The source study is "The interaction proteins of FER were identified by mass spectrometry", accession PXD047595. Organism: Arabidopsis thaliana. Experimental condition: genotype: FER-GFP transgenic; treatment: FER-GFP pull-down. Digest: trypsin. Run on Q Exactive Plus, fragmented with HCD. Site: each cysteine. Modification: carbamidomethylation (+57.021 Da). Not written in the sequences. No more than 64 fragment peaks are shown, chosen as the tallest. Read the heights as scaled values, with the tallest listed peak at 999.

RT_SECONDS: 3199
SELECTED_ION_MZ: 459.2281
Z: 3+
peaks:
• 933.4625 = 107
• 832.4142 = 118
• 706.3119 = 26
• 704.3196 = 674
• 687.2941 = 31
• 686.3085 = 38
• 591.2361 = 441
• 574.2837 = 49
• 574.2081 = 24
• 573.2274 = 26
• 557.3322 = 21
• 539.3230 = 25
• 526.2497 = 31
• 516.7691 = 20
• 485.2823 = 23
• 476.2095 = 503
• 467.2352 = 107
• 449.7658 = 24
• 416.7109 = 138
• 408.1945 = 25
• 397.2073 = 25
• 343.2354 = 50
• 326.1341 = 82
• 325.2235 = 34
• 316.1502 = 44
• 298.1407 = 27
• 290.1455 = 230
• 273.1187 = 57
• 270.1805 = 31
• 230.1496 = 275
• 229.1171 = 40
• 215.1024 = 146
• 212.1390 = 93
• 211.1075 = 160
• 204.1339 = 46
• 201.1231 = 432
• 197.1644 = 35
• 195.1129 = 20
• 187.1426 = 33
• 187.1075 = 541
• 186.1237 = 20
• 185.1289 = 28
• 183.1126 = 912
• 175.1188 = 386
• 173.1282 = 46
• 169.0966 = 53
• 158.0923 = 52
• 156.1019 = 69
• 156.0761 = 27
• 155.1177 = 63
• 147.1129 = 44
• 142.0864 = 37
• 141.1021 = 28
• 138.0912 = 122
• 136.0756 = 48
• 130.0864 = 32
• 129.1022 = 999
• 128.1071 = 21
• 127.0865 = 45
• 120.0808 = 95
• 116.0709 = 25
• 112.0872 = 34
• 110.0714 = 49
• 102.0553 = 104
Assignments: 175.12 y1 +R; 290.15 y2 +D; 476.21 y4 +GE; 591.24 y5 +D; 704.32 y6 +L; 832.41 y7 +K; 416.71 y7^2+; 933.46 y8 +T; 467.24 y8^2+; 516.77 y9^2+ +V; 574.28 y10^2+ +D; 229.12 b2 +EV; 158.09 y1-NH3; 273.12 y2-NH3; 573.23 y5-H2O; 574.21 y5-NH3; 686.31 y6-H2O; 687.29 y6-NH3; 408.19 y7-NH3^2+; 211.11 b2-H2O; 326.13 b3-H2O; 526.25 b5-H2O; 102.06 a1; 201.12 a2; 316.15 a3; 187.11 int(VD-CO); 212.14 int(TK-H2O); 215.10 int(VD); 230.15 int(TK); 325.22 int(TKL-H2O); 343.24 int(TKL); 112.09 Imm-R-NH3
Candidate: EVDVTKLDGEDR (confidence 0.99)
PTMs: none
Theoretical neutral mass: 1374.6627 Da
Cleavages seen: 9 of 11
Observed mass: 1374.662 Da
Residues whose order the peaks leave open: E1-V2, G9-E10